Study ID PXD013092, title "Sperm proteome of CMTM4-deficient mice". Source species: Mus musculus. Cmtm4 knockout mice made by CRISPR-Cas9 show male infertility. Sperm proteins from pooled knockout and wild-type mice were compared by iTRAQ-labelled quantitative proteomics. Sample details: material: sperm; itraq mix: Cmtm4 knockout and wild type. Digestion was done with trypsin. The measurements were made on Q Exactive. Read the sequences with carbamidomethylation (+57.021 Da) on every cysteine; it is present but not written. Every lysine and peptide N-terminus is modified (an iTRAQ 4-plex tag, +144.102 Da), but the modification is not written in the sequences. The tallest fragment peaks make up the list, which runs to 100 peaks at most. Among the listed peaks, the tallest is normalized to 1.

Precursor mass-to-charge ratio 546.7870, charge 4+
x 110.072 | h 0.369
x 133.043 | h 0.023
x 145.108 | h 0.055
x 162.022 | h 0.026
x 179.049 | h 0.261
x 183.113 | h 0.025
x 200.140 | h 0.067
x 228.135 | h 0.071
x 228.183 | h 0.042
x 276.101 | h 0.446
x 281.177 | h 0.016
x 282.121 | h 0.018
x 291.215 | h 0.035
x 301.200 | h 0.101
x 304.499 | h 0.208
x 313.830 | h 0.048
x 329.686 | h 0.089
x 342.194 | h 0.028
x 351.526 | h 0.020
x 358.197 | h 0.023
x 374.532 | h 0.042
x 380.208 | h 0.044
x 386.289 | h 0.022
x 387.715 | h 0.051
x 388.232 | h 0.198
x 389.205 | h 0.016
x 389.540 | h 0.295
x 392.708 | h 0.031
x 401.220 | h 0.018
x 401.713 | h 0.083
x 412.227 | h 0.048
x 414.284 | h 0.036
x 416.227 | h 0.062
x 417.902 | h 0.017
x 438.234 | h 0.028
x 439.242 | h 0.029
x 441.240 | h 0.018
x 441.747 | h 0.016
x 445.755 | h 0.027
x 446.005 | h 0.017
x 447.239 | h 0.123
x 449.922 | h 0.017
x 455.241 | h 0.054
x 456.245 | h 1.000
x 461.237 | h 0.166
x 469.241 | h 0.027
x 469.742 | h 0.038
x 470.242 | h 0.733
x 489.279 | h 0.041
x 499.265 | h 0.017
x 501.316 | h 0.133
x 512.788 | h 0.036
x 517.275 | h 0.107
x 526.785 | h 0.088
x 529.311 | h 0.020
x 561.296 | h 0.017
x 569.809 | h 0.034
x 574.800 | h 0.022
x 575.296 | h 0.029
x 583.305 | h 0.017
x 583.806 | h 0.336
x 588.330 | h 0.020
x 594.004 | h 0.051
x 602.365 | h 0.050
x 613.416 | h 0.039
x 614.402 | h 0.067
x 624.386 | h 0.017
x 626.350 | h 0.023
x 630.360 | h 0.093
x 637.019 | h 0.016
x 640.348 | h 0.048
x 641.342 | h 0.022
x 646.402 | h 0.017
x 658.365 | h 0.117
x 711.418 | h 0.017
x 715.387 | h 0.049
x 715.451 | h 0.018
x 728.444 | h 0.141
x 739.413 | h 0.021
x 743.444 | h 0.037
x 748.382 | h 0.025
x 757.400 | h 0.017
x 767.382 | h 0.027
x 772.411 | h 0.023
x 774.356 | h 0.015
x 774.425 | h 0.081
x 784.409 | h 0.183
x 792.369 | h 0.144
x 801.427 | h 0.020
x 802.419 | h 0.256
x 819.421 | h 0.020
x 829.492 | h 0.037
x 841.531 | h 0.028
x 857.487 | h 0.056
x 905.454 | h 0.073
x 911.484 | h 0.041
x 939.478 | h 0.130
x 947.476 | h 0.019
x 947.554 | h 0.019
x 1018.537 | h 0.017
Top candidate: IREDGSHINIIKDEPC - 99%
PTMs: only the fixed ones
Formula: C87[13C]6H154N26[15N]2O30S
Matched intensity: 63%
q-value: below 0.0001
Protein match: Serine protease inhibitor Kazal-type 2 (Spink2, Q8BMY7)
Taxon: Mus musculus
Stretches of unproven order: I1-D4, K12-D13
Matched peaks: 110.072: imm(H), 133.043: imm(C(cam)), 145.108: intact tag, 179.049: y1, 200.140: int. IN-CO, 228.135: int. IN, 276.101: y2, 282.121: int. GSH, 313.830: b7^3, 329.686: b4^2, 351.526: b8^3, 358.197: b5^2, 386.289: int. IK, 388.232: int. KD, 389.540: b9^3, 392.708: b6-H2O^2, 401.713: b6^2, 461.237: b7-H2O^2, 470.242: b7^2, 499.265: int. KDE-H2O, 501.316: int. IKD, 517.275: int. KDE, 526.785: b8^2, 574.800: b9-H2O^2, 575.296: b9-NH3^2, 583.806: b9^2, 594.004: b13^3, 613.416: int. NIIK, 614.402: int. IIKD, 630.360: int. IKDE, 637.019: b14^3, 640.348: b10^2, 641.342: b4-NH3, 658.365: b4, 715.387: b5, 774.356: y5-H2O, 774.425: a6, 784.409: b6-H2O, 792.369: y5, 802.419: b6, 905.454: y6, 911.484: a7, 939.478: b7, 1018.537: y7